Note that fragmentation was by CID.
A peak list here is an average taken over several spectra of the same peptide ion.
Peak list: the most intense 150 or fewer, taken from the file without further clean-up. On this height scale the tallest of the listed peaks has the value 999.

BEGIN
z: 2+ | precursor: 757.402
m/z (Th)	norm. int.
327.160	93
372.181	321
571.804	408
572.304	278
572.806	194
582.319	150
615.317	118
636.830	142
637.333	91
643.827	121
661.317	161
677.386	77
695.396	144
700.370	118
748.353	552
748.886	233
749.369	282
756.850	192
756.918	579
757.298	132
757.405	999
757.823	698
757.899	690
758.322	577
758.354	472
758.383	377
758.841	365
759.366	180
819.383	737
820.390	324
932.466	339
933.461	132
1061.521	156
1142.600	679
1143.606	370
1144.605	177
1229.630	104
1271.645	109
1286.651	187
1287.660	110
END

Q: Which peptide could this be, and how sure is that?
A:
#1 NLGSPLIASQEAASR: almost certain, 99%

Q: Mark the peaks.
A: b4 (372.181), y11^2 (571.804), y11^2 M+1 (572.304), y11^2 M+2 (572.806), b6 (582.319), y12^2 (615.317), y13^2 (643.827), y6 (661.317), b7-18 (677.386), b7 (695.396), y14^2 (700.370), y7 (748.353), y7 M+1 (749.369), y8 (819.383), y8 M+1 (820.390), y9 (932.466), y9 M+1 (933.461), y11 (1142.600), y11 M+1 (1143.606), y11 M+2 (1144.605), y12 (1229.630), y13 (1286.651), y13 M+1 (1287.660)

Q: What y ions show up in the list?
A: y6, y7, y8, y9, y11, y12, y13 and y14.

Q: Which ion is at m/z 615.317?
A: The peak at m/z 615.317 is assigned to y12^2, which represents the last 12 residues (SPLIASQEAASR), charge 2+.